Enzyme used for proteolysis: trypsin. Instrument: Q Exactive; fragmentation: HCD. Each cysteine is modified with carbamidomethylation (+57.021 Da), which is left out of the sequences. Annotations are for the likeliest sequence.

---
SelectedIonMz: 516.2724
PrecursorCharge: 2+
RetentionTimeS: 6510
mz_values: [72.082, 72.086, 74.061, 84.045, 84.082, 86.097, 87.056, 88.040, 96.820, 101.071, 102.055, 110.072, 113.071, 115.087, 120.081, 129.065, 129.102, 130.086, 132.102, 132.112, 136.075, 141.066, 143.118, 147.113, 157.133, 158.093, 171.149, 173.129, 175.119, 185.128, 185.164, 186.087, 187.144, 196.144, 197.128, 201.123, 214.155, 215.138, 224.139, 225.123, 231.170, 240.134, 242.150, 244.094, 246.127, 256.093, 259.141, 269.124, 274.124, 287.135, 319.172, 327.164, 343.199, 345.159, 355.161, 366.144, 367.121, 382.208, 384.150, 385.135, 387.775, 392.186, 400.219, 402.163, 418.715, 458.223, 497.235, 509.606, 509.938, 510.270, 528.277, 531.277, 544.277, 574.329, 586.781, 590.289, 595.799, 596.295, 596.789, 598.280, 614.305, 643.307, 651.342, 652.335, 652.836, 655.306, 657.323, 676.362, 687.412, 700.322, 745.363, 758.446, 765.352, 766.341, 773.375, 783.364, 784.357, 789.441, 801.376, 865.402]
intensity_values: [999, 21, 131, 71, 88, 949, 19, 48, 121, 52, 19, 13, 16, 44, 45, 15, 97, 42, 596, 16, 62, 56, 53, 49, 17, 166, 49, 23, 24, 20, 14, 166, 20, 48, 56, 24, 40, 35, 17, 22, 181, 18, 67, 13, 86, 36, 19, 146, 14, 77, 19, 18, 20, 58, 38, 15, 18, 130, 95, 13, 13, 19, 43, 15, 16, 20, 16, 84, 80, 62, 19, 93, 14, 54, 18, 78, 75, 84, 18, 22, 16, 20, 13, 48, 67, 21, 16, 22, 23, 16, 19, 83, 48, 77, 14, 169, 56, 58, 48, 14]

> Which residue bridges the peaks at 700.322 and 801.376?
gap=101.054; residue=threonine (T); residue mass=101.048

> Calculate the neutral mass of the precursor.
Using (m/z − 1.00728) × 2, the mass is 1030.530 Da.

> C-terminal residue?
Leucine or isoleucine [L/I].

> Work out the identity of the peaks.
132.10 is y1 | 231.17 is y2 | 186.09 is b2 | 287.14 is b3 | 400.22 is b4 | 528.28 is b5 | 643.31 is b6 | 700.32 is b7 | 801.38 is b8 | 269.12 is b3-H2O | 382.21 is b4-H2O | 510.27 is b5-H2O | 783.36 is b8-H2O | 87.06 is a1 | 158.09 is a2 | 259.14 is a3 | 773.38 is a8 | 173.13 is internal TV-CO | 187.14 is internal TI-CO | 197.13 is internal TI-H2O | 201.12 is internal TV | 214.16 is internal IQ-CO | 215.14 is internal TI | 242.15 is internal IQ | 244.09 is internal QD | 343.20 is internal TIQ | 402.16 is internal QDGT | 458.22 is internal TIQD | 72.08 is V immonium | 74.06 is T immonium | 84.05 is Q-NH3 immonium | 86.10 is L/I immonium | 88.04 is D immonium | 101.07 is Q immonium

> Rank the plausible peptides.
NATIQDGTVI, confident

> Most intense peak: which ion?
m/z 72.082 = V immonium; the immonium ion of valine.

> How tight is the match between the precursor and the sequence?
Theoretical m/z = 516.2720, thus error = +0.7 ppm.

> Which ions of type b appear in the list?
b2, b3, b4, b5, b6, b7 and b8.

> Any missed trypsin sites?
None.